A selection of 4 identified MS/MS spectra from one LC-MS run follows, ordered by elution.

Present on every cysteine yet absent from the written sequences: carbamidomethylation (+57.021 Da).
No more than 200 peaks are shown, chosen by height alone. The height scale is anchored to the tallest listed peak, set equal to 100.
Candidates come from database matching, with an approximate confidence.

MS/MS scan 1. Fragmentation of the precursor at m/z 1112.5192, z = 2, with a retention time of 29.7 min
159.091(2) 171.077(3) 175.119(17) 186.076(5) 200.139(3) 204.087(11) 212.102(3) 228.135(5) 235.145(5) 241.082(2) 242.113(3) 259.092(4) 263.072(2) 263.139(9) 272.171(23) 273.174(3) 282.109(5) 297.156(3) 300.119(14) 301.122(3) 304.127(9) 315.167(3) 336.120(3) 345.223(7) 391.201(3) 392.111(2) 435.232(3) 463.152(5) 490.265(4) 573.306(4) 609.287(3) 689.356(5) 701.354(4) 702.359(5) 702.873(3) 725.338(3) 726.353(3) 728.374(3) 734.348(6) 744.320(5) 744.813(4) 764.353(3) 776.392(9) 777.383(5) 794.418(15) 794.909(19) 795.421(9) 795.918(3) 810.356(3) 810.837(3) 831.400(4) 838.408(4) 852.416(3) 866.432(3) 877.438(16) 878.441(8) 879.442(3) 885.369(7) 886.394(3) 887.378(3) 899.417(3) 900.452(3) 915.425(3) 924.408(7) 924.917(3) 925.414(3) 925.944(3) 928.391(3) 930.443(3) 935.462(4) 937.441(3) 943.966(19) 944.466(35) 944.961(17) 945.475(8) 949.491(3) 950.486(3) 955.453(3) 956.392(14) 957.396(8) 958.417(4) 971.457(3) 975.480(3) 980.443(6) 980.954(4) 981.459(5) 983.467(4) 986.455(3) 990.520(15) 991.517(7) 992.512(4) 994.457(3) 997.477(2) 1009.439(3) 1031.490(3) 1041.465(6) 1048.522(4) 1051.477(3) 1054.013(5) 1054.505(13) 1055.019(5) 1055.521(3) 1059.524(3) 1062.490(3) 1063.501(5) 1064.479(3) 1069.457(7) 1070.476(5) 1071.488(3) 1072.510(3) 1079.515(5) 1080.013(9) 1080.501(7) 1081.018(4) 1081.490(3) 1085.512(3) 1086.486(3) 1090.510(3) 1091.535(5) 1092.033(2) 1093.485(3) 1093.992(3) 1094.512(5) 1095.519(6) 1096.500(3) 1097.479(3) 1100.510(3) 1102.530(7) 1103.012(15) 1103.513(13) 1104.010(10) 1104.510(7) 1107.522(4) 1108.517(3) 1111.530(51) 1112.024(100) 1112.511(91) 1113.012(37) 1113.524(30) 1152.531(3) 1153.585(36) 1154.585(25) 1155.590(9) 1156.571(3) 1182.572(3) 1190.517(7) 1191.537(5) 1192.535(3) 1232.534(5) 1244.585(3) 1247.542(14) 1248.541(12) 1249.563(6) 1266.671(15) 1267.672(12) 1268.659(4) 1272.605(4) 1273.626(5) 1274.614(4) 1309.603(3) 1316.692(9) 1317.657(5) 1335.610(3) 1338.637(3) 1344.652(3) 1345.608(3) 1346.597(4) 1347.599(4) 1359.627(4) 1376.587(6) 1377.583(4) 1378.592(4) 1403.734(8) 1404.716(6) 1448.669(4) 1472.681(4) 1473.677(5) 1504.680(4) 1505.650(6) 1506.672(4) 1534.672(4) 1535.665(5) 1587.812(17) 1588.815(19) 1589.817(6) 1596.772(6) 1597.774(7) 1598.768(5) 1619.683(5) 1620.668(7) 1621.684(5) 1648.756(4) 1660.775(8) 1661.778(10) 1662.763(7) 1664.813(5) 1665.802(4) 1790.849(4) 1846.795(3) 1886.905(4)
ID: DGYPSDPSHIYLTSGASEGIR picked at isotope +2
Confidence: 0.99
Formula: C96H144N26O35
Calculated monoisotopic mass: 2221.0287 Da
Bonds covered: 12 of 20
Measured neutral mass: 2223.024 Da (M+2 peak)
Peak annotations:
* 175.119 = y1
* 345.223 = y3
* 689.356 = y7
* 776.392 = y8
* 877.438 = y9
* 990.520 = y10
* 1153.585 = y11
* 1266.671 = y12
* 1403.734 = y13
* 702.359 = y13++
* 1587.812 = y15
* 794.418 = y15++
* 1886.905 = y18
* 943.966 = y18++
* 1054.013 = y20++
* 336.120 = b3
* 1069.457 = b10
* 1232.534 = b11
* 1345.608 = b12
* 935.462 = y18-NH3++
* 1041.465 = a10
* 1102.530 = parent-H2O++
* 1103.012 = parent-NH3++
* 282.109 = internal PSD-H2O
* 300.119 = internal PSD
* 435.232 = internal PSHI
* 301.122 = internal PSD 13C
* 878.441 = y9 13C
* 879.442 = y9 13C2
* 944.466 = y18++ 13C
* 944.961 = y18++ 13C2
* 991.517 = y10 13C
* 992.512 = y10 13C2
* 1103.513 = parent-NH3++ 13C
* 1104.010 = parent-NH3++ 13C2
* 1104.510 = parent-NH3++ 13C3
* 1154.585 = y11 13C
* 1155.590 = y11 13C2
* 1267.672 = y12 13C
* 1588.815 = y15 13C
* 1589.817 = y15 13C2

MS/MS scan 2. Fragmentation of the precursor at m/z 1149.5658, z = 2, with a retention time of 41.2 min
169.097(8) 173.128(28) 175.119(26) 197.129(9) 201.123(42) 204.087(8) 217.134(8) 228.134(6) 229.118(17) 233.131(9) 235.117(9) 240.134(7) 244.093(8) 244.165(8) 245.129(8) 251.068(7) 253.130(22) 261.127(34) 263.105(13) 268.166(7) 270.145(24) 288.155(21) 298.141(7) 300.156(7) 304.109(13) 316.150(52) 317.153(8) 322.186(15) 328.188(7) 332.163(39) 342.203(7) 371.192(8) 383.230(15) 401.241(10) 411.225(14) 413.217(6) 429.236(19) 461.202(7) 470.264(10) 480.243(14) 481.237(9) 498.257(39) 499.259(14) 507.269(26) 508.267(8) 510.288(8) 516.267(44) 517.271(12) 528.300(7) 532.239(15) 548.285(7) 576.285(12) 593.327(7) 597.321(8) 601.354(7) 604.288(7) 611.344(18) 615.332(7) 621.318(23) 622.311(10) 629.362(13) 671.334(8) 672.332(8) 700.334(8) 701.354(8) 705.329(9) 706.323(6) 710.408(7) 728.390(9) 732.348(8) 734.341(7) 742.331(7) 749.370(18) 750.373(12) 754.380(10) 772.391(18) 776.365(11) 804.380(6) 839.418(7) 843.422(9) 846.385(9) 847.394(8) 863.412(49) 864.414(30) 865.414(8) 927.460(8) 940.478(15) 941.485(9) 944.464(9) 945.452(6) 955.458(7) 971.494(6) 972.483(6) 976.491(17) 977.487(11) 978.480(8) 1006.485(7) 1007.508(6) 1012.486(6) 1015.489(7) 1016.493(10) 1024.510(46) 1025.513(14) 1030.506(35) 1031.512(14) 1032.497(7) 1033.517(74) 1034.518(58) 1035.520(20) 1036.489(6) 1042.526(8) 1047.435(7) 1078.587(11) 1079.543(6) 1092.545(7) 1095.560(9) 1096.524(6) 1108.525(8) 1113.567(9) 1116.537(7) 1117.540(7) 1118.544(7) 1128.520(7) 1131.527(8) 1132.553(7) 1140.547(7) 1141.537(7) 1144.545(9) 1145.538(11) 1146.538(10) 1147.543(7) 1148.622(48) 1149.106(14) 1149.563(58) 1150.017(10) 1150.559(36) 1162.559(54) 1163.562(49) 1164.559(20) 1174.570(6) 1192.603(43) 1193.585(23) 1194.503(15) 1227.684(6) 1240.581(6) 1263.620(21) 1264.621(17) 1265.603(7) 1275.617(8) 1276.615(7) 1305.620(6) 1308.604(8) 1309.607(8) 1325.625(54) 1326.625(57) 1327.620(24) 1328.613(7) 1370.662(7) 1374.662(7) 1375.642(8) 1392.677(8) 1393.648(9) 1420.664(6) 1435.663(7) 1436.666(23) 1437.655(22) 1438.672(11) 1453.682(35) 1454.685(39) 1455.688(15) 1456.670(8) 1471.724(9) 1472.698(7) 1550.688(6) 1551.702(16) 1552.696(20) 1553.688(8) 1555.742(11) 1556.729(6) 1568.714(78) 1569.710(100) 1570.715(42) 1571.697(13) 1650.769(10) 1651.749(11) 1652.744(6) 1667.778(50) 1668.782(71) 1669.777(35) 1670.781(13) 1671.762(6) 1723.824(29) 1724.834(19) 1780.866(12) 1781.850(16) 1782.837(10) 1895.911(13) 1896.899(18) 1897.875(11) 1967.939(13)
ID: SLSLDIVDQYEGLNQNGQFR picked at isotope +2
Confidence: 0.99
Formula: C99H154N28O35
Calculated monoisotopic mass: 2295.1131 Da
Bonds covered: 17 of 19
Measured neutral mass: 2297.117 Da (M+2 peak)
Peak annotations:
* 175.119 = y1
* 322.186 = y2
* 507.269 = y4
* 621.318 = y5
* 749.370 = y6
* 863.412 = y7
* 976.491 = y8
* 1033.517 = y9
* 1162.559 = y10
* 1325.625 = y11
* 1453.682 = y12
* 1568.714 = y13
* 1667.778 = y14
* 1780.866 = y15
* 1895.911 = y16
* 201.123 = b2
* 288.155 = b3
* 401.241 = b4
* 516.267 = b5
* 1263.620 = b11
* 604.288 = y5-NH3
* 732.348 = y6-NH3
* 846.385 = y7-NH3
* 1016.493 = y9-NH3
* 1144.545 = y10-H2O
* 1145.538 = y10-NH3
* 1308.604 = y11-NH3
* 1435.663 = y12-H2O
* 1436.666 = y12-NH3
* 1550.688 = y13-H2O
* 1650.769 = y14-NH3
* 1096.524 = y19-NH3++
* 270.145 = b3-H2O
* 383.230 = b4-H2O
* 498.257 = b5-H2O
* 611.344 = b6-H2O
* 710.408 = b7-H2O
* 1117.540 = b10-NH3
* 173.128 = a2
* 228.134 = internal LN
* 229.118 = internal LD
* 244.093 = internal DQ
* 298.141 = internal SLD-H2O
* 300.156 = internal EGL
* 316.150 = internal SLD
* 328.188 = internal DIV
* 342.203 = internal LDI
* 413.217 = internal GLNQ
* 429.236 = internal LSLD
* 317.153 = internal SLD 13C
* 499.259 = b5-H2O 13C
* 508.267 = y4 13C
* 517.271 = b5 13C
* 750.373 = y6 13C
* 847.394 = y7-NH3 13C
* 864.414 = y7 13C
* 865.414 = y7 13C2
* 977.487 = y8 13C
* 1034.518 = y9 13C
* 1035.520 = y9 13C2
* 1118.544 = b10-NH3 13C
* 1146.538 = y10-NH3 13C
* 1147.543 = y10-NH3 13C2
* 1163.562 = y10 13C
* 1164.559 = y10 13C2
* 1264.621 = b11 13C
* 1309.607 = y11-NH3 13C
* 1326.625 = y11 13C
* 1327.620 = y11 13C2
* 1328.613 = y11 13C3
* 1454.685 = y12 13C
* 1455.688 = y12 13C2
* 1551.702 = y13-H2O 13C
* 1552.696 = y13-H2O 13C2
* 1553.688 = y13-H2O 13C3
* 1569.710 = y13 13C
* 1570.715 = y13 13C2
* 1668.782 = y14 13C
* 1669.777 = y14 13C2
* 1670.781 = y14 13C3
* 1896.899 = y16 13C

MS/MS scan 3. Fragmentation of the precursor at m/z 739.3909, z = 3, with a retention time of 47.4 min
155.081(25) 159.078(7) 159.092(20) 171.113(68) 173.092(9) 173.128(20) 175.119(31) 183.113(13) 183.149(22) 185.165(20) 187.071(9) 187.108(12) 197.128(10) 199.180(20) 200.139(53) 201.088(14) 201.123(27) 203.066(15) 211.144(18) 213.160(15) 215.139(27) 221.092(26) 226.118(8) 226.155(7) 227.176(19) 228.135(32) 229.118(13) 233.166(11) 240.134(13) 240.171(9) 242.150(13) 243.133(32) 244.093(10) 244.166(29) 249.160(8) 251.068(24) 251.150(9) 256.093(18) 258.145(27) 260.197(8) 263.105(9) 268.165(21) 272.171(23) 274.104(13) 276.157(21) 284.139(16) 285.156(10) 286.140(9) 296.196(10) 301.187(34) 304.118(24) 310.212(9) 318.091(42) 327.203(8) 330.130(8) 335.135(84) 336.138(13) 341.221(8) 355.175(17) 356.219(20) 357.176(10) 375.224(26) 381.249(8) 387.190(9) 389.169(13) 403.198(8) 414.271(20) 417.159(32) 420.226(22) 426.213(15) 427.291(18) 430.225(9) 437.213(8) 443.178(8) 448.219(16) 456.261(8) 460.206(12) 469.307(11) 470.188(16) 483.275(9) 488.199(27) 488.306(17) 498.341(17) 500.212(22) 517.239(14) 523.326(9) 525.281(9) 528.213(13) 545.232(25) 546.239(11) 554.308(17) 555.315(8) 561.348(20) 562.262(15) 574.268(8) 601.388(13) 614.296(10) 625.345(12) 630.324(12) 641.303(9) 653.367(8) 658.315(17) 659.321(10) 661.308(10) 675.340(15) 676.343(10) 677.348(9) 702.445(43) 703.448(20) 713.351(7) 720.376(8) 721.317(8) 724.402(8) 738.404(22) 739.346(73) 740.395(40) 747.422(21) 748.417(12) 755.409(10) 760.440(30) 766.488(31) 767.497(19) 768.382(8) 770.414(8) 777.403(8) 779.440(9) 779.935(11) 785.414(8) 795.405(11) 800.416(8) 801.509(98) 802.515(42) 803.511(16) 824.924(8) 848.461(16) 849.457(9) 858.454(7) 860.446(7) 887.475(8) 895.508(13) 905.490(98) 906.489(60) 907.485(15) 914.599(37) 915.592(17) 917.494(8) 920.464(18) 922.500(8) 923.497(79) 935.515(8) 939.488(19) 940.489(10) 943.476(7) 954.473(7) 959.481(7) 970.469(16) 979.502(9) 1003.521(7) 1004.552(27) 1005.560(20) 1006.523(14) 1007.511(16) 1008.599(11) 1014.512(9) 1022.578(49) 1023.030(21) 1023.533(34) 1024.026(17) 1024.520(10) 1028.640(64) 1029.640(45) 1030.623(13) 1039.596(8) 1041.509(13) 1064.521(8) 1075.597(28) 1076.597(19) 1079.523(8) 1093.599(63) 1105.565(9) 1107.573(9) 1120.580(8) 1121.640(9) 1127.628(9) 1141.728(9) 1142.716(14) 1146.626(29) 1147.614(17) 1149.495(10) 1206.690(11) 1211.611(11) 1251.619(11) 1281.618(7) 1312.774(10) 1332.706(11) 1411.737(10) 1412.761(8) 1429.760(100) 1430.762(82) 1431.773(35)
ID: AVSDDVAKPWAAVGTWFLGPK picked at isotope +1
Confidence: 0.99
Formula: C105H155N25O28
Calculated monoisotopic mass: 2214.1473 Da
Bonds covered: 16 of 20
Measured neutral mass: 2215.151 Da (M+1 peak)
Peak annotations:
* 244.166 = y2
* 301.187 = y3
* 414.271 = y4
* 561.348 = y5
* 747.422 = y6
* 848.461 = y7
* 905.490 = y8
* 1004.552 = y9
* 1075.597 = y10
* 1146.626 = y11
* 1332.706 = y12
* 1429.760 = y13
* 779.440 = y14++
* 979.502 = y18++
* 1023.030 = y19++
* 171.113 = b2
* 258.145 = b3
* 488.199 = b5
* 658.315 = b7
* 1211.611 = b12
* 226.155 = y2-H2O
* 887.475 = y8-H2O
* 1411.737 = y13-H2O
* 1014.512 = y19-NH3++
* 240.134 = b3-H2O
* 470.188 = b5-H2O
* 768.382 = b8-H2O
* 675.340 = b14-H2O++
* 460.206 = a5
* 228.135 = internal AVG
* 242.150 = internal AAV
* 268.165 = internal LGP
* 286.140 = internal DVA
* 318.091 = internal SDD
* 330.130 = internal DDV
* 355.175 = internal PWA
* 417.159 = internal VSDD
* 426.213 = internal PWAA
* 483.275 = internal AKPW
* 525.281 = internal PWAAV
* 159.092 = W immonium
* 659.321 = b7 13C
* 779.935 = y14++ 13C
* 849.457 = y7 13C
* 906.489 = y8 13C
* 907.485 = y8 13C2
* 1005.560 = y9 13C
* 1023.533 = y19++ 13C
* 1024.026 = y19++ 13C2
* 1024.520 = y19++ 13C3
* 1076.597 = y10 13C
* 1430.762 = y13 13C
* 1431.773 = y13 13C2

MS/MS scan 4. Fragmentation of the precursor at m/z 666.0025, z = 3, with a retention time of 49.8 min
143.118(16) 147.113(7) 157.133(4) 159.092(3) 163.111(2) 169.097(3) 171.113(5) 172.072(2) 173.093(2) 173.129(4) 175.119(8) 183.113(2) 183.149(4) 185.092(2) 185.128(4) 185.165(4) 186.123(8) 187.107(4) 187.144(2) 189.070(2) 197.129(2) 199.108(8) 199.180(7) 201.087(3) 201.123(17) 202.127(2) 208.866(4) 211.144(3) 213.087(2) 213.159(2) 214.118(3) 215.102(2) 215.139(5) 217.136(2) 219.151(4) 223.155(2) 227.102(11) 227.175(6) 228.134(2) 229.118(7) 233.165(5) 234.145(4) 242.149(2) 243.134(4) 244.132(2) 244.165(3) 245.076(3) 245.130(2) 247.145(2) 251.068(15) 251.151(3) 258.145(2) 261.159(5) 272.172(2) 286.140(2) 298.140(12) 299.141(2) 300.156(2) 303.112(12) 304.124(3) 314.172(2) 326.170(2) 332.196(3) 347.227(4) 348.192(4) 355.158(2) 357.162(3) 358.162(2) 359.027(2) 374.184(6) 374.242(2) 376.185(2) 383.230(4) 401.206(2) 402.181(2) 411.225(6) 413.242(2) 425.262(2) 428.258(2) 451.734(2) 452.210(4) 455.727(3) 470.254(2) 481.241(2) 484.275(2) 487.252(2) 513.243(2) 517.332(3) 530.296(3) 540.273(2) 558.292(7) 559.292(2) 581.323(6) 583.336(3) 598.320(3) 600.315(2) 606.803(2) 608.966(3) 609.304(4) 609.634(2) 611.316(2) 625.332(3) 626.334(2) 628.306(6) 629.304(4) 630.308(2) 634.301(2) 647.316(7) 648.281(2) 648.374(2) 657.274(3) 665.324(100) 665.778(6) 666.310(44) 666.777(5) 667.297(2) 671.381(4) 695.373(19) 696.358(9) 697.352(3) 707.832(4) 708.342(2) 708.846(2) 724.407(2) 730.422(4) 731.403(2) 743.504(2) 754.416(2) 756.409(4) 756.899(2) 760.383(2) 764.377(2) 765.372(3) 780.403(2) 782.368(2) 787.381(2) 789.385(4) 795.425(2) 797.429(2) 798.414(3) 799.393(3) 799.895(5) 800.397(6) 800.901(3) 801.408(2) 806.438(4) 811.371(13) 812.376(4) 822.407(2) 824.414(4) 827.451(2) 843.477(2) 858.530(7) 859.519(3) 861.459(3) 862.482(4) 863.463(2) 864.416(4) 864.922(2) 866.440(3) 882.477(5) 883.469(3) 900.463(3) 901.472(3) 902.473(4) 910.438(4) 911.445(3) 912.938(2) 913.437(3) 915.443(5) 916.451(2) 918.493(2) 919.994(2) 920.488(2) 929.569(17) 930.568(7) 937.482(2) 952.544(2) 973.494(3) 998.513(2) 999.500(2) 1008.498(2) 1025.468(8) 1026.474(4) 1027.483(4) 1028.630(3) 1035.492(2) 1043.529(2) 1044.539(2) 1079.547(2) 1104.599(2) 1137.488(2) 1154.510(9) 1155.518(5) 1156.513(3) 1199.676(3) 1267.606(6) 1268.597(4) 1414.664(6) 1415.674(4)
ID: GIPEALFLEDVDDFMRK picked at isotope +1
Confidence: 0.99
Formula: C90H139N21O28S
Calculated monoisotopic mass: 1993.9819 Da
Bonds covered: 13 of 16
Measured neutral mass: 1994.986 Da (M+1 peak)
Peak annotations:
* 147.113 = y1
* 696.358 = y5
* 811.371 = y6
* 910.438 = y7
* 455.727 = y7++
* 1025.468 = y8
* 513.243 = y8++
* 1154.510 = y9
* 1267.606 = y10
* 634.301 = y10++
* 707.832 = y11++
* 764.377 = y12++
* 799.895 = y13++
* 864.416 = y14++
* 912.938 = y15++
* 608.966 = y15+++
* 171.113 = b2
* 581.323 = b6
* 1414.664 = b13
* 1137.488 = y9-NH3
* 143.118 = a2
* 298.140 = internal PEA
* 314.172 = internal EAL
* 332.196 = internal ALF
* 358.162 = internal LED
* 374.242 = internal LFL
* 411.225 = internal IPEA
* 558.292 = internal PEALF
* 299.141 = internal PEA 13C
* 559.292 = internal PEALF 13C
* 609.304 = y15+++ 13C
* 609.634 = y15+++ 13C2
* 800.397 = y13++ 13C
* 800.901 = y13++ 13C2
* 801.408 = y13++ 13C3
* 812.376 = y6 13C
* 864.922 = y14++ 13C
* 911.445 = y7 13C
* 913.437 = y15++ 13C
* 1026.474 = y8 13C
* 1027.483 = y8 13C2
* 1155.518 = y9 13C
* 1156.513 = y9 13C2
* 1415.674 = b13 13C

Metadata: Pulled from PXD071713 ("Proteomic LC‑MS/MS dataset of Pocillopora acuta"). Origin (species): Pocillopora acuta. Pools of 10 larvae extracted with TFA and neutralised with Tris, reduced (TCEP), alkylated (chloroacetamide), trypsin-digested and C18-desalted. NanoLC on CSH C18 with a 45 min gradient, Q Exactive HF, positive ESI, Top20 DDA. Digestion was done with trypsin. How were the spectra acquired? On Q Exactive HF, using HCD.